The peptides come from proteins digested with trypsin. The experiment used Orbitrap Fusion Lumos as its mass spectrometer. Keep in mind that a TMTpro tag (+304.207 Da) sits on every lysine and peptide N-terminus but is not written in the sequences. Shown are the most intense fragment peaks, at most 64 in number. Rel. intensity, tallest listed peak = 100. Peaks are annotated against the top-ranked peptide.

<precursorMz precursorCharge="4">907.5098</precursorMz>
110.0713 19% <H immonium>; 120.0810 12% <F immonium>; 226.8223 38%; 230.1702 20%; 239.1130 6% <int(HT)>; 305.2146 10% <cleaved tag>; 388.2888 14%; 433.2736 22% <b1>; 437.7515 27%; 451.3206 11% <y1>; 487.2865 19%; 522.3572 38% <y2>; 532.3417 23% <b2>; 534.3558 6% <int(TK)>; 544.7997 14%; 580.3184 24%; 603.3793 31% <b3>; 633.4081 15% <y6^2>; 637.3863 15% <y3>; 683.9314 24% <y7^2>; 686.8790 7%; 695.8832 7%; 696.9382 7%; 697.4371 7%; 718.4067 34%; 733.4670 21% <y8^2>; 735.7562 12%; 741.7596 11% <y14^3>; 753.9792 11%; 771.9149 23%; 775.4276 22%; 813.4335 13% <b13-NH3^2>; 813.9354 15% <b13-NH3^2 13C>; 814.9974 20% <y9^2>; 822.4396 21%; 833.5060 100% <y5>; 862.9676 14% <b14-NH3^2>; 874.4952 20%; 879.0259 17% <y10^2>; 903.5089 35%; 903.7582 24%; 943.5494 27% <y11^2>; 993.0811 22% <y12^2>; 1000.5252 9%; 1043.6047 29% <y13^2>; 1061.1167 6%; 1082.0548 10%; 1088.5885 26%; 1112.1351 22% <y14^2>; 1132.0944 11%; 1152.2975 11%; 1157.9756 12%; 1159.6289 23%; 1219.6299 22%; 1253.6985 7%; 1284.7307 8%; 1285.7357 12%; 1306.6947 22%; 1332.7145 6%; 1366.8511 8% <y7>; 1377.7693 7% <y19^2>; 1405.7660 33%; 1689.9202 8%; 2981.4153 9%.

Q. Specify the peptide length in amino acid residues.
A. The peptide is 25 residues long.

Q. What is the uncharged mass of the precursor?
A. Result 3626.010 Da; calc: (m/z − 1.00728) × 4.

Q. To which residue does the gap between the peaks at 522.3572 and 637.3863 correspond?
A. A gap of 115.0291 fits aspartate (D), residue mass 115.0269.

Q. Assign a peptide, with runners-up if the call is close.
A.
1. QVANGVVDAFVHTVEQYVTKPVDAK | 99%

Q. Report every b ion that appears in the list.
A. b1, b2 and b3.